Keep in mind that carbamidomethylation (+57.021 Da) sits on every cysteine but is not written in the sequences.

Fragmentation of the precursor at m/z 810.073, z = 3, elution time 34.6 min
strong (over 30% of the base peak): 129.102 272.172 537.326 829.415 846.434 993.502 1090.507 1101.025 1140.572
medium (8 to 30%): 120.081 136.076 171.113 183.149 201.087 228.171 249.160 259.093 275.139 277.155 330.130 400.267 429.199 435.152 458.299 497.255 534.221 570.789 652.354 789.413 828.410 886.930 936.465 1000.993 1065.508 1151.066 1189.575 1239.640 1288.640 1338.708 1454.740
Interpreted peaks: 272.17 -> y(2), 400.27 -> y(3), 537.33 -> y(4), 652.35 -> y(5), 789.41 -> y(6), 846.43 -> y(7), 993.50 -> y(8), 497.26 -> y(8)++, 1140.57 -> y(9), 570.79 -> y(9)++, 1239.64 -> y(10), 1338.71 -> y(11), 829.42 -> y(14)++, 886.93 -> y(15)++, 936.47 -> y(16)++, 1000.99 -> y(17)++, 1065.51 -> y(18)++, 1101.03 -> y(19)++, 228.17 -> b(2), 828.41 -> b(8), 1090.51 -> b(10), 1189.58 -> b(11), 1288.64 -> b(12), 171.11 -> int. VA, 201.09 -> int. AE, 259.09 -> int. EE, 330.13 -> int. AEE, 429.20 -> int. VAEE, 435.15 -> int. DGFD, 120.08 -> imm. F
Peptide candidates:
  KVAEEVDGFDVVFFGHDHKPR (prob. 99%)
Mods: none
Molecular formula: C111H162N30O32
Monoisotopic mass: 2427.1971 Da
Explained intensity: 77%
Observed mass: 2427.197 Da

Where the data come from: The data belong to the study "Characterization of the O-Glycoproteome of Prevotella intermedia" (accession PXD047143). Sample from Prevotella intermedia ATCC 25611 = DSM 20706. Sample conditions: strain: ATCC 25611. Peptides were produced with trypsin as the protease. The measurements were made on Orbitrap Fusion Lumos.